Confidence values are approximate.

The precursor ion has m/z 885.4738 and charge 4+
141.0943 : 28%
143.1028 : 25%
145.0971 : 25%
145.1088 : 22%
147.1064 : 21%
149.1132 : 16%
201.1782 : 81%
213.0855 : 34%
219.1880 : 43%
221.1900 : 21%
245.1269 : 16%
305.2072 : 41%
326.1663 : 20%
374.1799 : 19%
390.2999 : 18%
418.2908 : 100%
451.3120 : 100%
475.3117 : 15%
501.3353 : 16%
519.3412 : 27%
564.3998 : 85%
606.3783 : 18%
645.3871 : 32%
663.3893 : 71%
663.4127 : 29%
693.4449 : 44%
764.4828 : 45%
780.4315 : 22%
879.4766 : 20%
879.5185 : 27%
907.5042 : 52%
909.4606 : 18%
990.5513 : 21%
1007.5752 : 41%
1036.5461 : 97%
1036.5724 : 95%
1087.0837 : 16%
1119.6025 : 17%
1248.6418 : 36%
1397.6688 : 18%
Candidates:
1. (+304.21)-ITSGPFEPDLYK(+304.21)SEMEVQDAELK(+304.21) (confident)
Modified residues: an iTRAQ 8-plex tag on the N-terminus, an iTRAQ 8-plex tag on K12 and an iTRAQ 8-plex tag on K23
Monoisotopic mass: 3537.8681 Da
Precursor mass error: -0.6 ppm
Matched intensity: 60%
Bond coverage: 14 of 22
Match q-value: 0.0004
Protein match: Proliferation-associated protein 2G4 (Pa2g4, P50580)
Location: 333-355
Measured neutral mass: 3537.866 Da
Annotated peaks: 451.3120 y1; 418.2908 b1; 1036.5724 b7; 564.3998 y2; 663.3893 b4; 907.5042 b6; 764.4828 y4; 693.4449 y3; 1007.5752 y6; 1248.6418 b9; 213.0855 int. PD; 645.3871 b4-H2O; 879.5185 y5; 519.3412 b2; 990.5513 y6-NH3; 390.2999 a1; 606.3783 b3; 501.3353 b2-H2O; 245.1269 int. PF; 1087.0837 b14 2+

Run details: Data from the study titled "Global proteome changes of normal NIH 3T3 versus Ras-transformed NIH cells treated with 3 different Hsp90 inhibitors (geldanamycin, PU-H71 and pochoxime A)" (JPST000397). Sample source (organism): Mus musculus. Cell pellets after 24 h inhibitor or DMSO treatment; tryptic digestion, iTRAQ 8-plex labelling, peptide fractionation, LC-MS/MS on TripleTOF 5600, quantification with ProteinPilot. Sample conditions: material: cultured fibroblast cells; time: 24 h treatment; medium: DMEM with 10% fetal bovine serum; mixed in run: normal NIH-3T3 and Ras-transformed NIH-3T3 cells treated with vehicle (DMSO), geldanamycin, PU-H71 or pochoxime A. Proteolysis was carried out with trypsin. Measurements were performed with TripleTOF 5600 as the instrument.